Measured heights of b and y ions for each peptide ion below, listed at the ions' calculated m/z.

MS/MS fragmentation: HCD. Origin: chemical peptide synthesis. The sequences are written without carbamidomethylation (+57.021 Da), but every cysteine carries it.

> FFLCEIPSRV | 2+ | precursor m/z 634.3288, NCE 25
458.272 <100> "y4"
860.429 <74> "y7"
295.144 <68> "b2"
973.514 <62> "y8"
700.399 <45> "y6"
571.356 <31> "y5"
487.260 <24> "y8(2+)"
408.228 <16> "b3"
697.301 <11> "b5"
430.718 <11> "y7(2+)"
810.385 <9> "b6"
568.259 <5> "b4"
560.795 <5> "y9(2+)"
1120.582 <4> "y9"
361.219 <3> "y3"
575.789 <3> "b9(2+)"
274.187 <1> "y2"
907.438 <1> "b7"

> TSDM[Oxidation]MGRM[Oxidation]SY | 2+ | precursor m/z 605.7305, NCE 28
269.113 <100> "y2"
182.081 <98> "y1"
760.312 <20> "y6"
629.271 <19> "y5"
1022.374 <18> "y8"
907.347 <14> "y7"
189.087 <13> "b2"
515.194 <10> "b9(2+)"
304.114 <9> "b3"
942.348 <8> "b8"
511.691 <7> "y8(2+)"
454.177 <7> "y7(2+)"
1109.406 <6> "y9"
555.207 <6> "y9(2+)"
572.250 <5> "y4"
451.149 <4> "b4"
471.678 <2> "b8(2+)"

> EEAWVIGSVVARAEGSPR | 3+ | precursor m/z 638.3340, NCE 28
649.862 <100> "y13(2+)"
699.397 <81> "y14(2+)"
593.320 <68> "y12(2+)"
827.955 <25> "y16(2+)"
792.436 <25> "y15(2+)"
330.130 <10> "b3"
259.092 <9> "b2"
564.810 <6> "y11(2+)"
272.172 <6> "y2"
516.209 <5> "b4"
615.277 <4> "b5"
416.225 <2> "y4"
749.388 <2> "b14(2+)"
521.294 <2> "y10(2+)"
471.759 <2> "y9(2+)"
175.119 <2> "y1"
422.225 <1> "y8(2+)"
728.361 <1> "b6"
892.476 <1> "y17(2+)"
386.707 <1> "y7(2+)"
872.415 <1> "b8"

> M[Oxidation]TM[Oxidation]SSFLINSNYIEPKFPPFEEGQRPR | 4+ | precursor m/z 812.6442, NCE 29
792.918 <100> "y13(2+)"
606.810 <65> "y10(2+)"
857.439 <43> "y14(2+)"
249.090 <40> "b2"
1153.072 <34> "y19(2+)"
913.981 <31> "y15(2+)"
680.344 <27> "y11(2+)"
613.353 <27> "y5"
175.119 <25> "y1"
1096.050 <19> "y18(2+)"
1052.534 <18> "y17(2+)"
1209.614 <18> "y20(2+)"
769.050 <18> "y19(3+)"
995.513 <18> "y16(2+)"
806.745 <17> "y20(3+)"
396.126 <16> "b3"
307.180 <13> "y5(2+)"
272.172 <13> "y2"
844.440 <11> "y21(3+)"
1212.612 <11> "y10"
744.391 <9> "y12(2+)"
951.484 <8> "y24(3+)"
742.395 <7> "y6"
483.158 <6> "b4"
371.701 <6> "y6(2+)"
528.948 <6> "y13(3+)"
664.011 <6> "y16(3+)"
436.223 <4> "y7(2+)"

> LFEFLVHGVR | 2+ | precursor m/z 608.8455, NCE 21
956.531 <100> "y8"
567.336 <87> "y5"
468.268 <79> "y4"
478.769 <76> "y8(2+)"
261.160 <66> "b2"
827.489 <59> "y7"
552.303 <58> "y9(2+)"
331.209 <56> "y3"
680.420 <51> "y6"
390.202 <45> "b3"
886.482 <30> "b7"
414.248 <25> "y7(2+)"
537.271 <23> "b4"
650.355 <22> "b5"
749.423 <19> "b6"
1042.572 <16> "b9"
175.119 <16> "y1"
274.187 <4> "y2"